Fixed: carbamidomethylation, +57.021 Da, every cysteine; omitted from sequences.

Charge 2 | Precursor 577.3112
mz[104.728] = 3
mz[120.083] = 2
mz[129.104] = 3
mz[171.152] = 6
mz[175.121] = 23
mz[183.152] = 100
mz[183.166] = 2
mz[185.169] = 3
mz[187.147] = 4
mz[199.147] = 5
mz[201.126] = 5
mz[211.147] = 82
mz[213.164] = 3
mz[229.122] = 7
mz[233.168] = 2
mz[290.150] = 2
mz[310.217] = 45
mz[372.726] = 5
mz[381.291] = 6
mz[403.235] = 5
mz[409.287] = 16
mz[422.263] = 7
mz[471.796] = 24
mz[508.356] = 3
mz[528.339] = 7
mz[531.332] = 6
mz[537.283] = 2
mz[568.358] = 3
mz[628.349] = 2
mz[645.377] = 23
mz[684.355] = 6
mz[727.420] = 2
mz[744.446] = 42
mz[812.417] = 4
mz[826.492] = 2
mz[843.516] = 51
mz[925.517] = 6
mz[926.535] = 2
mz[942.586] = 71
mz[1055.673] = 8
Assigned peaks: y1 (175.121), y4 (537.283), y5 (684.355), y6 (812.417), b2 (229.122), a2 (201.126), F immonium (120.083)
Peptide candidates:
1) VELQFTNFR	0.90
Mods: none
Chemical formula: C53H80N14O15
Explained intensity: 8%
Cleavages seen: 5 of 8
Precursor neutral mass: 1152.608 Da

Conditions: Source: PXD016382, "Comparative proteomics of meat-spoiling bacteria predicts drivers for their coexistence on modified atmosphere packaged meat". Experimental condition: material: bacterial cells; medium: meat simulation medium; time: exponential growth phase. Enzyme used for proteolysis: trypsin. The spectra come from Q Exactive HF-X, and fragmentation was by HCD.